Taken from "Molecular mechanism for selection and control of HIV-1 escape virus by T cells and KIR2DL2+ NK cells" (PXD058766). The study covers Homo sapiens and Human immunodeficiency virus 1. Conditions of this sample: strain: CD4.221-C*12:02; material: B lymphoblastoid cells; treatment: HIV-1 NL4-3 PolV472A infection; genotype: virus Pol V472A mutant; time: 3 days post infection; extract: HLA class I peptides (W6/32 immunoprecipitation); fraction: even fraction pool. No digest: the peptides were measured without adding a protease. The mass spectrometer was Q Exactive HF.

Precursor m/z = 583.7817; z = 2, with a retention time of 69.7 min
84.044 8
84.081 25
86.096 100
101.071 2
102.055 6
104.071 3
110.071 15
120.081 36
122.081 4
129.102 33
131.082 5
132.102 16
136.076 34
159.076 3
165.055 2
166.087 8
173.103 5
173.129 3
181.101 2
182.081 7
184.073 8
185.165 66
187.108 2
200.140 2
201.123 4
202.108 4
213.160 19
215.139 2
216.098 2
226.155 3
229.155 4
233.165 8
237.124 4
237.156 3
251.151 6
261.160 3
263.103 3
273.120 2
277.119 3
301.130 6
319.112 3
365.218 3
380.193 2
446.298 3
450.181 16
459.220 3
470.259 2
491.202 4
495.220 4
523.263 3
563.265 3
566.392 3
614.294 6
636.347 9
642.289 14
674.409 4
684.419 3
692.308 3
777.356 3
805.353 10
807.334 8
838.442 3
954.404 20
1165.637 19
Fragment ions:
450.181  y3 +HYM
563.265  y4 +I
692.308  y5 +E
807.334  y6 +D
954.404  y7 +F
213.160  b2 +VI
185.165  a2
233.165  int IF-28
251.151  int IH
261.160  int IF
263.103  int FD
301.130  int HY
380.193  int EIH
495.220  int DEIH
84.044  imm(E-18)
86.096  imm(L/I)
102.055  imm(E)
110.071  imm(H)
120.081  imm(F)
136.076  imm(Y)
Shortlist:
1) VIFDEIHYM	almost certain
Modifications: none
Elemental formula: C55H79N11O15S
Calculated mass: 1165.5478 Da
Cleavages seen: 5 of 8
Source protein: Exosome RNA helicase MTR4 (MTREX, P42285)
Residues: 249-257
Taxon: Homo sapiens
Observed mass: 1165.549 Da
Order not fixed by the main ion series: V1-I2, H7-M9